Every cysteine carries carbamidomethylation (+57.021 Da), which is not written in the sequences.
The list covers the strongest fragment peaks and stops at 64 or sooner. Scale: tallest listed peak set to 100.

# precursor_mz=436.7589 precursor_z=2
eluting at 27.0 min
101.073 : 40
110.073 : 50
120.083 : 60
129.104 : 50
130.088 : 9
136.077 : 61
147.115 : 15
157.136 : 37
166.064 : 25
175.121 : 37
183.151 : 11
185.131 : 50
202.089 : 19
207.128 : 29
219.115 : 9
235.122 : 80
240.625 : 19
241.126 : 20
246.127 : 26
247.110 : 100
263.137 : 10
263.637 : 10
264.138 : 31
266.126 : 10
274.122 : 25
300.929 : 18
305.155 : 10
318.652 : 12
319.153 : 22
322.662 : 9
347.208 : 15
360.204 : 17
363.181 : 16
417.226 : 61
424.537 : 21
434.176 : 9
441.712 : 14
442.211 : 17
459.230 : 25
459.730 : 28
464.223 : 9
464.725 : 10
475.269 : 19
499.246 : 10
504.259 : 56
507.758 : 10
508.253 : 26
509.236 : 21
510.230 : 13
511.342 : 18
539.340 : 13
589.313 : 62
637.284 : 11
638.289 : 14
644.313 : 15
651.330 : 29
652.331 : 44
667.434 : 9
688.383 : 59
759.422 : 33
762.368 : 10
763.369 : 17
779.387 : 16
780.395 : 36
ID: LAVNQATR (confidence 99%)
PTMs: none | Explained intensity: 21% | Observed mass: 871.503 Da | Order not fixed by the main ion series: A6-T7
Peak labels:
mz,ion
175.121,y1
347.208,y3
475.269,y4
589.313,y5
688.383,y6
759.422,y7
185.131,b2
157.136,a2
101.073,Q immonium
Probably co-isolated: QYPHQFSGGQR [z=3] - y3 360.204, y4 417.226, y5 504.259, y6 651.330, y7 779.387

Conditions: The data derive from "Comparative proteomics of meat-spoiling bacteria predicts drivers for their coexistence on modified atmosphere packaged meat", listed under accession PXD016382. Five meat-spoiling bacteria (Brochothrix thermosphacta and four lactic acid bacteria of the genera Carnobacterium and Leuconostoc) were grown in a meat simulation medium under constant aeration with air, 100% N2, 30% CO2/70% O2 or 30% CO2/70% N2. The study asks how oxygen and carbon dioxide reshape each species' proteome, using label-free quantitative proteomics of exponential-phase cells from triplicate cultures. Sample details: material: bacterial cells; medium: meat simulation medium; time: exponential growth phase. For digestion, trypsin was used. Acquisition: HCD on Q Exactive HF-X.